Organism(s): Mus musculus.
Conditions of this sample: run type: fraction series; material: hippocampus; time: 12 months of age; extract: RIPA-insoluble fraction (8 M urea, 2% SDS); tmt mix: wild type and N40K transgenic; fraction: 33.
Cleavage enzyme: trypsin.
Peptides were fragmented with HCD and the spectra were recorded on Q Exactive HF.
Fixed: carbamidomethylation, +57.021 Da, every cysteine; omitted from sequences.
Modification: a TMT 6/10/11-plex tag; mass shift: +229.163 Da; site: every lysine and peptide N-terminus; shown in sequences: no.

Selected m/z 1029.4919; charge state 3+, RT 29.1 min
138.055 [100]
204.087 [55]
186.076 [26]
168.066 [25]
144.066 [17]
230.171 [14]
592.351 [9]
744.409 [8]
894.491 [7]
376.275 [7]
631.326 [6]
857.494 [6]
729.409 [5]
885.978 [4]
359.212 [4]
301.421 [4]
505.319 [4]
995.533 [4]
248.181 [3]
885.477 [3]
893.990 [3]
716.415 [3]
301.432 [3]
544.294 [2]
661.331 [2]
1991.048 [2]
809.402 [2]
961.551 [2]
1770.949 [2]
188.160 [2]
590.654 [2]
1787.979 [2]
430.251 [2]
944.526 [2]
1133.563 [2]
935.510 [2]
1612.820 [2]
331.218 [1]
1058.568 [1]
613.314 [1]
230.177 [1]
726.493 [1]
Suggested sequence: EANSLLSN[Glycan:HexNAc4Hex3]HSEK isolated at M+1, probability 90%
Mods: an N-glycan of composition HexNAc4Hex3 on N8 | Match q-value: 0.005 | Species: Mus musculus | Neutral mass: 3085.454 Da (M+1 peak) | Order taken from the database: none
Peaks accounted for: 138.055 is oxonium HexNAc fragment; 144.066 is oxonium HexNAc fragment; 168.066 is oxonium HexNAc-2H2O; 186.076 is oxonium HexNAc-H2O; 204.087 is oxonium HexNAc; 230.171 is intact tag; 331.218 is a1; 359.212 is b1; 376.275 is y1; 430.251 is b2; 505.319 is y2; 544.294 is b3; 592.351 is y3; 613.314 is b4-18; 631.326 is b4; 716.415 is a5; 729.409 is y4; 744.409 is b5; 857.494 is b6; 893.990 is Y0^2; 894.491 is Y0^2 iso1; 944.526 is b7; 995.533 is Y1^2; 1058.568 is b8